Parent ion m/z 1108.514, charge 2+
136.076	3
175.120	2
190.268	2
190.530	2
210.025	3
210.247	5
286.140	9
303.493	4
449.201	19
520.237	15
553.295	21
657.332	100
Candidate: [Formyl]-SLGYAYVNYNSALDPQAADR - 0.40
Neutral mass: 2215.013 Da
Interpreted peaks:
136.076	3 [Y immonium]
175.120	2 [y1]
190.268	2 [unassigned]
190.530	2 [unassigned]
210.025	3 [unassigned]
210.247	5 [unassigned]
286.140	9 [b3]
303.493	4 [unassigned]
449.201	19 [b4]
520.237	15 [b5]
553.295	21 [unassigned]
657.332	100 [y6]

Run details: Sample: Chlamydomonas reinhardtii. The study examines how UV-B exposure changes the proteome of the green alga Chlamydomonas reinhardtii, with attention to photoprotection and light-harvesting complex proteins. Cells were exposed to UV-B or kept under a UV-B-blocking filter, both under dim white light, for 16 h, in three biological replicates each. Conditions of this sample: material: cells, membrane-enriched pellet; treatment: control (UV-B blocked); time: 16 h; medium: High Salt Medium. Cleavage enzyme: trypsin. Mass spectrometer used: Q Exactive HF.